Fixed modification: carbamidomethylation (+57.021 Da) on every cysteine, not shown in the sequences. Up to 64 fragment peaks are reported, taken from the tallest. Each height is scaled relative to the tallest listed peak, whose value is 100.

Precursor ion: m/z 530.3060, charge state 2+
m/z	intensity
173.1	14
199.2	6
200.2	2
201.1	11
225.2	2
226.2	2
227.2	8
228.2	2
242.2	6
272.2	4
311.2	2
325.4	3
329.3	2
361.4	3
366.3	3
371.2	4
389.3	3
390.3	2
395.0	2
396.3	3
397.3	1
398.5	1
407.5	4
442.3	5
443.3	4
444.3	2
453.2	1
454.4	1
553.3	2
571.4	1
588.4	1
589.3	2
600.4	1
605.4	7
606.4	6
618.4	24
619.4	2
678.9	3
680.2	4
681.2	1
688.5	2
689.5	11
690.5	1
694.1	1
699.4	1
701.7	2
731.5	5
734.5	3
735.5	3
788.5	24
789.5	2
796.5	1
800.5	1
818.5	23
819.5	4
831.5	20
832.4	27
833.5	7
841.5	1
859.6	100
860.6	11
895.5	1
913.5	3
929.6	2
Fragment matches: 361.4: y3 +TLK, 618.4: y5 +EQ, 731.5: y6 +L, 366.3: y6++, 788.5: y7 +G, 859.6: y8 +A, 201.1: b2 +TV, 272.2: b3 +A, 442.3: b5 +GL, 913.5: b9, 242.2: y2-H2O, 311.2: b4-H2O, 173.1: a2, 619.4: y5 iso1, 789.5: y7 iso1, 860.6: y8 iso1
Candidate sequences:
1. TVAGLEQTLK - very strong, 99%
Modified residues: none
Chemical formula: C46H82N12O16
Precursor error: +0.3 ppm
Source protein: Tryptophan 2,3-dioxygenase (kynA, Q6MM37)
Position in protein: 220-229
Protein's organism: Bdellovibrio bacteriovorus
Observed mass: 1058.597 Da
Order not shown by the fragments: T1-V2, E6-Q7, T8-L9

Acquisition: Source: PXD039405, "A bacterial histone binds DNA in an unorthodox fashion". Experimental condition: organism: Bdellovibrio bacteriovorus; material: cells; extract: sucrose gradient top fraction (soluble cytosolic proteins); method: LTQ Orbitrap Velos, CID, 120 min stepped gradient. Proteolytic enzyme: trypsin. The peptide ions were fragmented by CID. Low-resolution MS/MS; allow 0.5 m/z on fragment masses.